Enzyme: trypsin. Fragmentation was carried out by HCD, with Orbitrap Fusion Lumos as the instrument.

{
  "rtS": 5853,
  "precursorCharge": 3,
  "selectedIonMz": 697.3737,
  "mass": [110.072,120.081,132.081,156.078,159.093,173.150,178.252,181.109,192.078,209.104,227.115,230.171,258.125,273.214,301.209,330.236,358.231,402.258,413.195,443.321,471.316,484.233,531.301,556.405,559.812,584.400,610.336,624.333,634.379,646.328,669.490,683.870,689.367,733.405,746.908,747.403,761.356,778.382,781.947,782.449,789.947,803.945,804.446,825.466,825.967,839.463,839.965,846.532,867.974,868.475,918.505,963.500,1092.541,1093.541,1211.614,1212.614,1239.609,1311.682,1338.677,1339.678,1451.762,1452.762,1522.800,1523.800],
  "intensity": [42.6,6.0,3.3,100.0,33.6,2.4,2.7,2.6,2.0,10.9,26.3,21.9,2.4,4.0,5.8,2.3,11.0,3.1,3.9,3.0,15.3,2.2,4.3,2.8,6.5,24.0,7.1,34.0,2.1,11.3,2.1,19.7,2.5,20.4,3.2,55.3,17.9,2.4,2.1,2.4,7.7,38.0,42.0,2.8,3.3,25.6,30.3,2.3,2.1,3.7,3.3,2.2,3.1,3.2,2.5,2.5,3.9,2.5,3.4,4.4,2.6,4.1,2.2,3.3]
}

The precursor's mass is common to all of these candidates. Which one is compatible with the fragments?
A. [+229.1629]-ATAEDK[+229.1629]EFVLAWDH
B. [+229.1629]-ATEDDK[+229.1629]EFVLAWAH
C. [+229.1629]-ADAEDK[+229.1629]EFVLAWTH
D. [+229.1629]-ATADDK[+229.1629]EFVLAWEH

[+229.1629]-ATEDDK[+229.1629]EFVLAWAH, labeled B.

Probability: 99%
Annotation:
110.072  immonium H
120.081  immonium F
156.078  y1
159.093  immonium W
209.104  y2-H2O
227.115  y2
230.171  tag ion
258.125  internal-AW
273.214  a1
301.209  b1
402.258  b2
413.195  y3
484.233  y4
531.301  b3
559.812  b6(2+)
624.333  b7(2+)
634.379  internal-K[+229.1629]EF
646.328  b4
747.403  b9(2+)
761.356  b5
803.945  b10(2+)
804.446  b10(2+)+i
839.463  b11(2+)
839.965  b11(2+)+i